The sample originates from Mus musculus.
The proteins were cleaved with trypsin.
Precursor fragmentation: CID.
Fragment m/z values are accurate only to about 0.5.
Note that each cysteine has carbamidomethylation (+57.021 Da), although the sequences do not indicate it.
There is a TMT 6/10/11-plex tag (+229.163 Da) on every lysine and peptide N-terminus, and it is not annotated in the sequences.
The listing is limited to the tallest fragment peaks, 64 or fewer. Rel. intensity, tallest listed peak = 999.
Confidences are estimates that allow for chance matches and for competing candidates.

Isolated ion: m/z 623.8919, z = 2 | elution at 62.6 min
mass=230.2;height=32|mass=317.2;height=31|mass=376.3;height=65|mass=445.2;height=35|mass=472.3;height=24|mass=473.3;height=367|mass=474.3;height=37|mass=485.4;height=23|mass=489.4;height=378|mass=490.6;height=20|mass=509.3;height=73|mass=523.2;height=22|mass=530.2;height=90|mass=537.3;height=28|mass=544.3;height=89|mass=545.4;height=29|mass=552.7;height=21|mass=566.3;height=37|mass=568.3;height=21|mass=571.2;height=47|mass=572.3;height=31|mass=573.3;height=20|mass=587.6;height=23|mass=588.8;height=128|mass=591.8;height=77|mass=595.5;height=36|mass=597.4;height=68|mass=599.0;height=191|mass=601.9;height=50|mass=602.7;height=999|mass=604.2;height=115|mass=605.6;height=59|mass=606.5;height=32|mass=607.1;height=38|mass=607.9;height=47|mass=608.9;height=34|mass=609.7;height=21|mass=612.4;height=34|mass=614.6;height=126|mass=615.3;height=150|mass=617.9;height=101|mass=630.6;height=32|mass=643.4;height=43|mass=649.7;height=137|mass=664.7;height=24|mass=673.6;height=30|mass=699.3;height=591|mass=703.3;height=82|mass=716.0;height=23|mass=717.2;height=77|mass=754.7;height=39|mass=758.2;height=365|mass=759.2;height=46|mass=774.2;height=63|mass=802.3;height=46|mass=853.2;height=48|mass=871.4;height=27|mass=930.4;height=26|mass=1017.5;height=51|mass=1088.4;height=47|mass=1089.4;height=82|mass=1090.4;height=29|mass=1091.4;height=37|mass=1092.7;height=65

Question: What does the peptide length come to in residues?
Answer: Length: 7 residues.

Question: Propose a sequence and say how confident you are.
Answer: SQVVDLK, probability 98%

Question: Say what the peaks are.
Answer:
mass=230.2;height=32 none|mass=317.2;height=31 b1|mass=376.3;height=65 y1|mass=445.2;height=35 b2|mass=472.3;height=24 y2-NH3|mass=473.3;height=367 none|mass=474.3;height=37 none|mass=485.4;height=23 none|mass=489.4;height=378 y2|mass=490.6;height=20 none|mass=509.3;height=73 none|mass=523.2;height=22 none|mass=530.2;height=90 none|mass=537.3;height=28 none|mass=544.3;height=89 b3|mass=545.4;height=29 b3 13C|mass=552.7;height=21 none|mass=566.3;height=37 none|mass=568.3;height=21 none|mass=571.2;height=47 none|mass=572.3;height=31 none|mass=573.3;height=20 none|mass=587.6;height=23 none|mass=588.8;height=128 none|mass=591.8;height=77 none|mass=595.5;height=36 none|mass=597.4;height=68 none|mass=599.0;height=191 none|mass=601.9;height=50 none|mass=602.7;height=999 none|mass=604.2;height=115 y3|mass=605.6;height=59 none|mass=606.5;height=32 none|mass=607.1;height=38 none|mass=607.9;height=47 none|mass=608.9;height=34 none|mass=609.7;height=21 none|mass=612.4;height=34 none|mass=614.6;height=126 parent-H2O 2+|mass=615.3;height=150 none|mass=617.9;height=101 none|mass=630.6;height=32 none|mass=643.4;height=43 b4|mass=649.7;height=137 none|mass=664.7;height=24 none|mass=673.6;height=30 none|mass=699.3;height=591 none|mass=703.3;height=82 y4|mass=716.0;height=23 none|mass=717.2;height=77 none|mass=754.7;height=39 none|mass=758.2;height=365 b5|mass=759.2;height=46 b5 13C|mass=774.2;height=63 none|mass=802.3;height=46 y5|mass=853.2;height=48 none|mass=871.4;height=27 b6|mass=930.4;height=26 y6|mass=1017.5;height=51 none|mass=1088.4;height=47 none|mass=1089.4;height=82 none|mass=1090.4;height=29 none|mass=1091.4;height=37 none|mass=1092.7;height=65 none

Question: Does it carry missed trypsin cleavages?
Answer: Zero missed sites.